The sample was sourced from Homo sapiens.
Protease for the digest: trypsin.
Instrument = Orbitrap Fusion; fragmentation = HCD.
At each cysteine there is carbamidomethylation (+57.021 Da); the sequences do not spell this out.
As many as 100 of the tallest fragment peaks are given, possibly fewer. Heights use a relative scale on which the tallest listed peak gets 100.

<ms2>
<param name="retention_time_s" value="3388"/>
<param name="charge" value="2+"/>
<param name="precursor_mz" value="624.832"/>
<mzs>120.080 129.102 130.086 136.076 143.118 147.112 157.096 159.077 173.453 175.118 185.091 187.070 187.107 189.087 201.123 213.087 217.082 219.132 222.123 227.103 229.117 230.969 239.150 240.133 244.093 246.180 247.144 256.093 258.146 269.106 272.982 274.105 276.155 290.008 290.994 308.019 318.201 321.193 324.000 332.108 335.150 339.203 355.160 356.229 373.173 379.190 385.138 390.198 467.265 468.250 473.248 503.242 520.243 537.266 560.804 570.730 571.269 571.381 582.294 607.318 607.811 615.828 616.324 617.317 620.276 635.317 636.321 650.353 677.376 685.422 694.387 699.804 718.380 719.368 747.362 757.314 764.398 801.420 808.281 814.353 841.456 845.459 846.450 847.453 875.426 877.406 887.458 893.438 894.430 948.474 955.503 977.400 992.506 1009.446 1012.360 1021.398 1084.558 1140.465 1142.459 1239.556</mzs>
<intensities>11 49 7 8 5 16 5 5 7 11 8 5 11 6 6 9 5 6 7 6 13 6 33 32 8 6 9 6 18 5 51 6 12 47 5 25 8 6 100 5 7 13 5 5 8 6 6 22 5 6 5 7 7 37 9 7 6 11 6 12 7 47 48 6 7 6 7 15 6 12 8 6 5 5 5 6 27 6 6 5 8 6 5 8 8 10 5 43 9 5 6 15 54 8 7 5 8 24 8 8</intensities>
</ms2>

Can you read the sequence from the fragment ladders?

The 2+ precursor ion, m/z 624.832, has neutral mass 1247.649 Da.

y ions: C-terminus first, starting mass water plus a proton (19.018):
y1 147.112: +128.094 = K
y2 276.155: +129.043 = E
y3 390.198: +114.043 = N
y4 537.266: +147.068 = F
y5 650.353: +113.087 = L/I
y6 764.398: +114.045 = N
y7 893.438: +129.040 = E
y8 992.506: +99.068 = V
Final y -> MH+: 256.15 = possibly K + Q

Combined: [gap 256.15]VENLFNEK. These steps give only the mass of each gap. Leu and Ile weigh the same, so both are written L.

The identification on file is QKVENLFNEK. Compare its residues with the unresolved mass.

The gap of 256.15 is QK, calculated 256.154.
Peptide mass: 1247.651 Da (calculated).

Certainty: confident
What each peak is:
120.080 immonium F
129.102 y(1)-H2O+
130.086 y(1)-NH3+
147.112 y(1)+
201.123 internal VE-CO
229.117 internal VE
239.150 b(2)-H2O+
240.133 b(2)-NH3+
244.093 internal EN
258.146 y(2)-H2O+
276.155 y(2)+
339.203 b(3)-NH3+
356.229 b(3)+
373.173 y(3)-NH3+
390.198 y(3)+
467.265 b(4)-H2O+
468.250 b(4)-NH3+
520.243 y(4)-NH3+
537.266 y(4)+
560.804 y(9)++
582.294 b(5)-NH3+
615.828 precursor-H2O++
616.324 precursor-NH3++
650.353 y(5)+
694.387 b(6)-H2O+
747.362 y(6)-NH3+
764.398 y(6)+
841.456 b(7)-H2O+
875.426 y(7)-H2O+
893.438 y(7)+
955.503 b(8)-H2O+
992.506 y(8)+